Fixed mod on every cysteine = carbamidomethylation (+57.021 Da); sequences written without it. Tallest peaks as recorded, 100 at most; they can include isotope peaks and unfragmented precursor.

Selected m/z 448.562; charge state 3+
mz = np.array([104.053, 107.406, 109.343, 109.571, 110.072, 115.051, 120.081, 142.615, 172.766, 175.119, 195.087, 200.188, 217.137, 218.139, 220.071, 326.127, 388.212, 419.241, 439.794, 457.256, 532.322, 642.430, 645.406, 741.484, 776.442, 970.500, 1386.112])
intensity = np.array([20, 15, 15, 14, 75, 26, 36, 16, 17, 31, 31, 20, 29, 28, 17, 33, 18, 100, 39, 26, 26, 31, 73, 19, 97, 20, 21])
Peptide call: GGGAMGHMLLPFR (confidence 0.99)
Modified residues: none
Elemental formula: C59H94N18O14S2
Theoretical neutral mass: 1342.6638 Da
Matched intensity: 64%
Backbone bonds with an ion: 7 of 12
Protein's organism: Homo sapiens
Observed mass: 1342.664 Da
Fragment matches:
  104.053 imm M
  110.072 imm H
  115.051 b2
  120.081 imm F
  175.119 y1
  195.087 int GH
  326.127 int MGH
  419.241 y3
  457.256 y7++
  532.322 y4
  645.406 y5
  776.442 y6

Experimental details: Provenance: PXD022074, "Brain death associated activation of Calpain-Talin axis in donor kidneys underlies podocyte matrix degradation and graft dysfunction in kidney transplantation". The sample was sourced from Homo sapiens. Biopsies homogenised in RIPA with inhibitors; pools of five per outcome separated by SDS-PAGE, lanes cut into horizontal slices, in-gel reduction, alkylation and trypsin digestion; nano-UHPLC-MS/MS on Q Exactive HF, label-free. Sample conditions: run type: fraction series; material: kidney cortex biopsy, pooled; fraction: gel slice 17. Peptides were generated by digestion with trypsin. Instrument | Q Exactive HF.